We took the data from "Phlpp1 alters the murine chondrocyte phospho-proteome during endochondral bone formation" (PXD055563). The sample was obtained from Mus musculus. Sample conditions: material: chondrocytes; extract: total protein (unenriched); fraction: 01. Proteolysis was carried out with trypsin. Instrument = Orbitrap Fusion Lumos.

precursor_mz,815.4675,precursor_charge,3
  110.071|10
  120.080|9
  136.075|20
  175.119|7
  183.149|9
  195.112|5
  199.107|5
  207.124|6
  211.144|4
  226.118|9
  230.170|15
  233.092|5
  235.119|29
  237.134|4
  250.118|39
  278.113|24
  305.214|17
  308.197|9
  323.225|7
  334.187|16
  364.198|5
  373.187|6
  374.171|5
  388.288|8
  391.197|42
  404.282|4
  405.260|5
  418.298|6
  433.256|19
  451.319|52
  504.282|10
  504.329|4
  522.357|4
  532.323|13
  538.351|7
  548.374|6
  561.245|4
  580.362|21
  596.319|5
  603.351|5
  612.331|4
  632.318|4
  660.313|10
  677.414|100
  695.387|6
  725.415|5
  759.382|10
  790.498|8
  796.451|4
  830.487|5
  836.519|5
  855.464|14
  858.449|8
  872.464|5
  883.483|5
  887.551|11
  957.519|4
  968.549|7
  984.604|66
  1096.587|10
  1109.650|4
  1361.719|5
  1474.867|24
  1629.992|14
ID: NYLLVYYPHVVVPPLPEK(tmtpro)
Confidence: near certain
Runners-up: none
Modifications: a TMTpro tag on K18; Precursor mass error: -1.4 ppm; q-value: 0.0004; Stretches of unproven order: N1-Y2, Y6-V11
Peak annotations: {"110.071": "Imm-H", "136.075": "Imm-Y", "183.149": "internal PL-CO", "195.112": "internal PP", "207.124": "internal PH-CO", "211.144": "internal PL", "235.119": "internal PH", "237.134": "internal HV", "250.118": "a2", "278.113": "b2", "305.214": "whole tag", "308.197": "internal PPL", "334.187": "internal PHV", "373.187": "b3-H2O", "374.171": "b3-NH3", "391.197": "b3", "433.256": "internal PHVV", "451.319": "y1", "504.282": "b4", "532.323": "internal PHVVV", "561.245": "internal YYPH", "580.362": "y2", "603.351": "b5", "677.414": "y3", "790.498": "y4", "887.551": "y5", "984.604": "y6", "1361.719": "b11"}